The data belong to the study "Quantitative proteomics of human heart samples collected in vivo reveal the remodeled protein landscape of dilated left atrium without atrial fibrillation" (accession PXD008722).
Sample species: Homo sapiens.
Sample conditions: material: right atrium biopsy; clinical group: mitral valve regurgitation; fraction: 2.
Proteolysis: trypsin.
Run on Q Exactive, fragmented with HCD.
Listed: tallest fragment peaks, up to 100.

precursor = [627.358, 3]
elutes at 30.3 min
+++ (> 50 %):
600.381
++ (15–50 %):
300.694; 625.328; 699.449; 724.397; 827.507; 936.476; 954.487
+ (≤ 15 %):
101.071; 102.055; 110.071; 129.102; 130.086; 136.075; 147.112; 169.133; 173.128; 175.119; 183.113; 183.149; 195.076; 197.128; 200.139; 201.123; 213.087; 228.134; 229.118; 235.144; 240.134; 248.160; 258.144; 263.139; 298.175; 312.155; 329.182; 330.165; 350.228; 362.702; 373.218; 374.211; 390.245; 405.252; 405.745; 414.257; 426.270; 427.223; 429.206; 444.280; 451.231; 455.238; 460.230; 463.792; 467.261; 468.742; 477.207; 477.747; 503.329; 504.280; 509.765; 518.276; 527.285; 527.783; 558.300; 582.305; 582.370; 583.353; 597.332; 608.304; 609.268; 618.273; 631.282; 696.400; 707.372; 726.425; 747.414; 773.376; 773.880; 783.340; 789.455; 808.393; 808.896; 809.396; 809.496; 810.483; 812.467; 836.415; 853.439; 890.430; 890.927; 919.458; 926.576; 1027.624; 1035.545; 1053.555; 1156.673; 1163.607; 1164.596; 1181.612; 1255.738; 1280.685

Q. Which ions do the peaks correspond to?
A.
- 600.381: y5
- 827.507: y7
- 699.449: y6
- 300.694: y5²⁺
- 625.328: b6
- 936.476: b9-H2O
- 954.487: b9
- 724.397: b7
- 853.439: b8
- 1053.555: b10
- 1181.612: b11
- 468.742: b9-H2O²⁺
- 175.119: y1
- 101.071: immonium Q
- 228.134: internal VQ
- 926.576: y8
- 1027.624: y9
- 810.483: y7-NH3
- 518.276: b10-H2O²⁺
- 390.245: y3
- 477.747: b9²⁺
- 503.329: y4
- 583.353: y5-NH3
- 102.055: immonium E
- 312.155: internal VET-H2O
- 1156.673: y10
- 201.123: internal TV
- 173.128: internal TV-CO
- 1035.545: b10-H2O
- 200.139: internal VQ-CO
- 329.182: internal TVQ
- 229.118: internal VE
- 1280.685: b12
- 707.372: b7-NH3
- 405.745: y7-NH3²⁺
- 1164.596: b11-NH3
- 240.134: b2-H2O
- 427.223: b8²⁺
- 608.304: b6-NH3
- 809.496: y7-H2O
- 362.702: b7²⁺
- 183.113: internal TV-H2O
- 1163.607: b11-H2O
- 1255.738: y11
- 429.206: b4
- 836.415: b8-NH3
- 582.305: b11-H2O²⁺
- 330.165: internal VET
- 298.175: internal PLS
- 169.133: internal PV-CO
- 405.252: y7-H2O²⁺
- 350.228: y6²⁺
- 463.792: y8²⁺
- 582.370: y5-H2O
- 597.332: a6
- 426.270: internal PLSK
- 527.783: b10²⁺+i
- 373.218: y3-NH3
- 197.128: internal PV
- 527.285: b10²⁺
- 258.144: b2
- 696.400: a7
- 414.257: y7²⁺
- 726.425: y13²⁺

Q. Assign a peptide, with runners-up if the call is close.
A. KENGPVVETVQVPLSKR [0.99]

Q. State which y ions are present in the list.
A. y1, y3, y4, y5, y6, y7, y8, y9, y10, y11 and y13.

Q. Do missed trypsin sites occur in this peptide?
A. After K1 and K16; 2 in total.